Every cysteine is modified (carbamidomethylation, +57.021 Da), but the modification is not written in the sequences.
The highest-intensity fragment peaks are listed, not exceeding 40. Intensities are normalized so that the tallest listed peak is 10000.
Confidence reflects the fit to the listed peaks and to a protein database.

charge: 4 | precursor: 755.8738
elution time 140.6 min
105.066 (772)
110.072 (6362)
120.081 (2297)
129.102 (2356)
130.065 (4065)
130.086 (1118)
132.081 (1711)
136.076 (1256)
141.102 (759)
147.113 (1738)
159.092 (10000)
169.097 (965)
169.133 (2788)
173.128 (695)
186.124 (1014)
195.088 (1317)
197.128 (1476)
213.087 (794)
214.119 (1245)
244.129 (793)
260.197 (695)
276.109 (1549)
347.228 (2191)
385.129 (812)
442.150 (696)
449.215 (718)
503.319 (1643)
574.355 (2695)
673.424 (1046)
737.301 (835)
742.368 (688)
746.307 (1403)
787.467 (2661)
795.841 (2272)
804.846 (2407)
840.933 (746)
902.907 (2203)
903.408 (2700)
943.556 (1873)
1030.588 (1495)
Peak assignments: immonium H = 110.072; y1-H2O = 129.102; y1-NH3 = 130.086; y1 = 147.113; immonium W = 159.092; internal VP-CO = 169.133; internal VN-CO = 186.124; internal HG = 195.088; internal VP = 197.128; internal VN = 214.119; internal SGV = 244.129; y2 = 260.197; y3 = 347.228; b3 = 385.129; b4 = 442.150; y5 = 503.319; y6 = 574.355; y7 = 673.424; b14-H2O(2+) = 746.307; y8 = 787.467; b15-H2O(2+) = 795.841; b15(2+) = 804.846; b17(2+) = 902.907; b17(2+) iso1 = 903.408; y10 = 943.556; y11 = 1030.588
Top candidate: SCHGWVLGEHGDSSVPVWSGVNVAGVSLK, probable
Precursor error: +1.7 ppm
Matched intensity: 76%
Bonds covered: 13 of 28
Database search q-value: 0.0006
Specificity: one end was not made by the enzyme

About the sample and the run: The digestion used trypsin. Instrument: Q Exactive, HCD.